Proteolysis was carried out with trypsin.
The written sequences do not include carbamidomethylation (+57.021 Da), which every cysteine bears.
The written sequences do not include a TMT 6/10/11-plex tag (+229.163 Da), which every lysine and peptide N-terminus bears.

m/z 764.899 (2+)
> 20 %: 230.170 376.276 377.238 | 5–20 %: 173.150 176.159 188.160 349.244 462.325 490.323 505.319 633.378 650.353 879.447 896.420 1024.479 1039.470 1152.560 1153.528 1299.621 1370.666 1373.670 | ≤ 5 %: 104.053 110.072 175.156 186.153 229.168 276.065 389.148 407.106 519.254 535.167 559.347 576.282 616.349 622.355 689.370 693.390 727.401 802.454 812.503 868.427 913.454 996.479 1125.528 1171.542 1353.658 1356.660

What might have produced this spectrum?
FLCDMQEK
Certainty: firm
Alternatives: n/a

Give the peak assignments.
376.276 y_1
505.319 y_2
633.378 y_3
879.447 y_5
1039.470 y_6
1152.560 y_7
377.238 b_1
490.323 b_2
650.353 b_3
896.420 b_5
1024.479 b_6
1153.528 b_7
616.349 y_3-NH3
349.244 a_1
462.325 a_2
622.355 a_3
868.427 a_5
996.479 a_6
1125.528 a_7
276.065 CD internal
389.148 LCD internal
407.106 CDM internal
535.167 CDMQ internal
104.053 imm(M)
230.170 whole tag

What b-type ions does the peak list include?
b1, b2, b3, b5, b6 and b7.